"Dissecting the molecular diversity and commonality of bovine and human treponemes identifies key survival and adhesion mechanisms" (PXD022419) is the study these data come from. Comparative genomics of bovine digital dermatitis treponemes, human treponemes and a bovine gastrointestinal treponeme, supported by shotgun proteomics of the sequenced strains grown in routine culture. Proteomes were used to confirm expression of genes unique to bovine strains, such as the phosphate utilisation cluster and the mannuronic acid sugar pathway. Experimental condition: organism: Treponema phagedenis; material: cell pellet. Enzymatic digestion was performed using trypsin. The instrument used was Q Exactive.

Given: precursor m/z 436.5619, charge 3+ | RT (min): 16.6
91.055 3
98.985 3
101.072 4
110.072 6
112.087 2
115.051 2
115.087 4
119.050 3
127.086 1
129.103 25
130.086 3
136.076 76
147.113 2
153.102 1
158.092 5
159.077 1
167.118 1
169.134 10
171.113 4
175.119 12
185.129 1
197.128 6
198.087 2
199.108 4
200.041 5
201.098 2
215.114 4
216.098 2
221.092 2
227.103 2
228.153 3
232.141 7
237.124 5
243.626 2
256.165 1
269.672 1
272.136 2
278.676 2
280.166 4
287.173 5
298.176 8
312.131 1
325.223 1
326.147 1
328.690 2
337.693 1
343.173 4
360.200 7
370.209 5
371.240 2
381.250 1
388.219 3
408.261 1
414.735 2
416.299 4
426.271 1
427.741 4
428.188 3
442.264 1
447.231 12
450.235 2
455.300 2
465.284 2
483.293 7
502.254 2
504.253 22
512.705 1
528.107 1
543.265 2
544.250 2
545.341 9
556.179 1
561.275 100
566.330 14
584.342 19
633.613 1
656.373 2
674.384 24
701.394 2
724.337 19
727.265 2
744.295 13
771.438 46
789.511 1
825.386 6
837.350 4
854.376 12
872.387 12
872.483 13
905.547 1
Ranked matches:
1) TGKPVTYGGSQGR (very high, 99%)
Mods: none
Calculated mass: 1306.6630 Da
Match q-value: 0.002
From protein: Glutamate dehydrogenase (gluD, A0A0B7GUB4)
Precursor neutral mass: 1306.664 Da
Residues the ladder does not order: T1-G2, P4-V5
Fragment ions: 175.119 -> y1 | 232.141 -> y2 | 360.200 -> y3 | 447.231 -> y4 | 504.253 -> y5 | 561.275 -> y6 | 724.337 -> y7 | 825.386 -> y8 | 159.077 -> b2 | 287.173 -> b3 | 483.293 -> b5 | 584.342 -> b6 | 158.092 -> y1-NH3 | 215.114 -> y2-NH3 | 343.173 -> y3-NH3 | 243.626 -> y5-H2O++ | 543.265 -> y6-H2O | 544.250 -> y6-NH3 | 272.136 -> y6-H2O++ | 502.254 -> y10-H2O++ | 465.284 -> b5-H2O | 566.330 -> b6-H2O | 455.300 -> a5 | 115.051 -> internal GG | 169.134 -> internal PV-CO | 197.128 -> internal PV | 198.087 -> internal SQ-H2O | 216.098 -> internal SQ | 221.092 -> internal YG | 280.166 -> internal PVT-H2O | 298.176 -> internal PVT | 325.223 -> internal KPV | 426.271 -> internal KPVT | 101.072 -> imm(Q) | 112.087 -> imm(R-NH3) | 136.076 -> imm(Y)